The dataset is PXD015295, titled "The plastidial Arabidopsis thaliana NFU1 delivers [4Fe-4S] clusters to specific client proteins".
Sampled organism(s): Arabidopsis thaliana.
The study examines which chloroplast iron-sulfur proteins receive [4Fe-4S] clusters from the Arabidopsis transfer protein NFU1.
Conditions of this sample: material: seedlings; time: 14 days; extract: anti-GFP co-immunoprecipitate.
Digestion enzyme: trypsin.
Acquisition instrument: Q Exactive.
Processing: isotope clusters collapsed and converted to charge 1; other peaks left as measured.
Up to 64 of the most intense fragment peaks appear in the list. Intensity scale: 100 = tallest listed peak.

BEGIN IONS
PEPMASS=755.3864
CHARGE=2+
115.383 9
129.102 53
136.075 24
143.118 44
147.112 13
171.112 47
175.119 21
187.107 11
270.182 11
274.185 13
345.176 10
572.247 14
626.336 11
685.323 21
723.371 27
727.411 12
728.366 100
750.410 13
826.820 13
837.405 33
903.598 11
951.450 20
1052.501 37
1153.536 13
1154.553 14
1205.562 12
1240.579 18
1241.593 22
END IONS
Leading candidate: GIVSTTNNGGFTSVR (confidence 99%)
Mods: none; Formula: C63H104N20O23; Monoisotopic mass: 1508.7583 Da; Error: -0.0 ppm; Share of listed intensity explained: 49%; Bond coverage: 9 of 14; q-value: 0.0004
Annotated peaks: 175.12 y1; 274.19 y2; 723.37 y7; 837.41 y8; 951.45 y9; 1052.50 y10; 1153.54 y11; 1240.58 y12; 171.11 b2; 270.18 b3; 143.12 a2; 187.11 int VS; 1241.59 y12 13C